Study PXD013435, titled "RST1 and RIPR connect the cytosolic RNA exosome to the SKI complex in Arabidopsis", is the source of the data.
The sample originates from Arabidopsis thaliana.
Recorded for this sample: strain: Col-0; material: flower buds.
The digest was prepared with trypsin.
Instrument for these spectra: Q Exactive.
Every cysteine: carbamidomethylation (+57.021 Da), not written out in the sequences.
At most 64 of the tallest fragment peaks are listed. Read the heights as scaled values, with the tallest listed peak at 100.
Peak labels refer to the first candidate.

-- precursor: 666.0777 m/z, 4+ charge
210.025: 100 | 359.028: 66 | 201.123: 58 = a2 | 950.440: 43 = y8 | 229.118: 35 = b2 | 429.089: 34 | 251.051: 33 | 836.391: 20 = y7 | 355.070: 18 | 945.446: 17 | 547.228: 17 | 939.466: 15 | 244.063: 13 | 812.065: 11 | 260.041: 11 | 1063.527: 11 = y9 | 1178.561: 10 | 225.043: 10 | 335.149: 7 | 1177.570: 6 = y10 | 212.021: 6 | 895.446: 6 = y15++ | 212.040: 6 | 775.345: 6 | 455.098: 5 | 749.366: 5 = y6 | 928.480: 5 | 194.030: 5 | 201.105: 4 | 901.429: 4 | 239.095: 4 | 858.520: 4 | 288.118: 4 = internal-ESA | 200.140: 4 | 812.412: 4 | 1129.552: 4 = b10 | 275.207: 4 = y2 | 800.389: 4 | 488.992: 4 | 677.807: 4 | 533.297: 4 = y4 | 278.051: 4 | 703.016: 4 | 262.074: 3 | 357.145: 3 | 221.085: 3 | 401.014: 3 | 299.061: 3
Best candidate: VESAEEQVKELNQNLNSSEEEKK
Probability correct: 90%
Lower-ranked matches: none
Mods: none
Elemental formula: C109H181N31O46
Mass error: +1.5 ppm
Bonds covered: 10 of 22
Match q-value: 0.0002
Precursor neutral mass: 2660.282 Da
Order taken from the database: V1-E2, S3-V8, K9-E10, L11-Q13, S18-E19